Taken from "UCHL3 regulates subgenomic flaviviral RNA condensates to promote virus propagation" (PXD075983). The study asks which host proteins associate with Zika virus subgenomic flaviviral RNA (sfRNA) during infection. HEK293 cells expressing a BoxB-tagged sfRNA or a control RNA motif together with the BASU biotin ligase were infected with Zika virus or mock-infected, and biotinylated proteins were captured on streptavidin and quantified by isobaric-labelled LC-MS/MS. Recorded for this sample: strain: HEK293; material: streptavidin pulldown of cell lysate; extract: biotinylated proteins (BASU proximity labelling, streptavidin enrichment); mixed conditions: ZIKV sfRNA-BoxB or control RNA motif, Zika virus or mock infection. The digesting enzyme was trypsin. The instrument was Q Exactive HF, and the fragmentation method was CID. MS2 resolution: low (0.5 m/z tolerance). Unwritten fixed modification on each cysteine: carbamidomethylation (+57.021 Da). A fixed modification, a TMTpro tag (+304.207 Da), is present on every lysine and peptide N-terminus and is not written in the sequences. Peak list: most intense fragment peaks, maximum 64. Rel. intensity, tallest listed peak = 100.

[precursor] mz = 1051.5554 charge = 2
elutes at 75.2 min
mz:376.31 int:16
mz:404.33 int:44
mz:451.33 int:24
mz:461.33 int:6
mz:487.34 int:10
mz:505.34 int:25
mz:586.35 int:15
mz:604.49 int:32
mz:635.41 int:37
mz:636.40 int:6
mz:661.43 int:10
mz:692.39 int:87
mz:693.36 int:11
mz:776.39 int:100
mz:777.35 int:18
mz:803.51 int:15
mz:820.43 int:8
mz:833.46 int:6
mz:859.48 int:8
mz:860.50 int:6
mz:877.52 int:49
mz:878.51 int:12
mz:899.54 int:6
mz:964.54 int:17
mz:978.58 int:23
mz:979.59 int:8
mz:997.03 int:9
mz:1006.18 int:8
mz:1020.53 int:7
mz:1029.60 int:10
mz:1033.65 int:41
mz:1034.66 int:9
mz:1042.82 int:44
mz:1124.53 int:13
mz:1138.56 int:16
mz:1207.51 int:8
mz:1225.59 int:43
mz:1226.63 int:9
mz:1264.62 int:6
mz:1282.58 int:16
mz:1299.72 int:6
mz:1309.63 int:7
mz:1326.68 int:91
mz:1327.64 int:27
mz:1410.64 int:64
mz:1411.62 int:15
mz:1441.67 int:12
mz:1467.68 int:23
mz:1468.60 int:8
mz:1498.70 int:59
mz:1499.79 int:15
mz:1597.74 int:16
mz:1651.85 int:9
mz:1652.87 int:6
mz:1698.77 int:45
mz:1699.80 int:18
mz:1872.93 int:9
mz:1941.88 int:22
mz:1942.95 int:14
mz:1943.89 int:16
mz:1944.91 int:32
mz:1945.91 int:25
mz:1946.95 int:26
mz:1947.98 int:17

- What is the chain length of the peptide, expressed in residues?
  The peptide is 15 residues long.

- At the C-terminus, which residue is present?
  Lysine, symbol K.

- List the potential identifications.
  VTVGDTSCTGQGPSK
Conf.: 0.99
Competing matches: none

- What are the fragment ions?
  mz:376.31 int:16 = a_1
mz:404.33 int:44 = b_1
mz:451.33 int:24 = y_1
mz:461.33 int:6 = ?
mz:487.34 int:10 = b_2-H2O
mz:505.34 int:25 = b_2
mz:586.35 int:15 = b_3-H2O
mz:604.49 int:32 = b_3
mz:635.41 int:37 = y_3
mz:636.40 int:6 = y_3 isotope
mz:661.43 int:10 = b_4
mz:692.39 int:87 = y_4
mz:693.36 int:11 = y_4 isotope
mz:776.39 int:100 = b_5
mz:777.35 int:18 = b_5 isotope
mz:803.51 int:15 = y_5-NH3
mz:820.43 int:8 = y_5
mz:833.46 int:6 = ?
mz:859.48 int:8 = b_6-H2O or y_6-H2O
mz:860.50 int:6 = ?
mz:877.52 int:49 = y_6 or b_6
mz:878.51 int:12 = ?
mz:899.54 int:6 = ?
mz:964.54 int:17 = b_7
mz:978.58 int:23 = y_7
mz:979.59 int:8 = y_7 isotope
mz:997.03 int:9 = ?
mz:1006.18 int:8 = ?
mz:1020.53 int:7 = ?
mz:1029.60 int:10 = ?
mz:1033.65 int:41 = ?
mz:1034.66 int:9 = ?
mz:1042.82 int:44 = precursor-H2O++
mz:1124.53 int:13 = b_8
mz:1138.56 int:16 = y_8
mz:1207.51 int:8 = b_9-H2O
mz:1225.59 int:43 = y_9
mz:1226.63 int:9 = y_9 isotope
mz:1264.62 int:6 = b_10-H2O
mz:1282.58 int:16 = b_10
mz:1299.72 int:6 = ?
mz:1309.63 int:7 = y_10-NH3
mz:1326.68 int:91 = y_10
mz:1327.64 int:27 = y_10 isotope
mz:1410.64 int:64 = b_11
mz:1411.62 int:15 = b_11 isotope
mz:1441.67 int:12 = y_11
mz:1467.68 int:23 = b_12
mz:1468.60 int:8 = b_12 isotope
mz:1498.70 int:59 = y_12
mz:1499.79 int:15 = y_12 isotope
mz:1597.74 int:16 = y_13
mz:1651.85 int:9 = b_14
mz:1652.87 int:6 = b_14 isotope
mz:1698.77 int:45 = y_14
mz:1699.80 int:18 = y_14 isotope
mz:1872.93 int:9 = ?
mz:1941.88 int:22 = ?
mz:1942.95 int:14 = ?
mz:1943.89 int:16 = ?
mz:1944.91 int:32 = ?
mz:1945.91 int:25 = ?
mz:1946.95 int:26 = ?
mz:1947.98 int:17 = ?

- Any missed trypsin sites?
  Zero missed sites.

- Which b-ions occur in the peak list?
  b1, b2, b3, b4, b5, b7, b8, b10, b11, b12 and b14.

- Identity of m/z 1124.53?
  For m/z 1124.53, the assignment is b_8: the first 8 residues (VTVGDTSC), charge 1+.

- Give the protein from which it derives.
  RISC-loading complex subunit TARBP2 (TARBP2, Q15633), residues 66 to 80.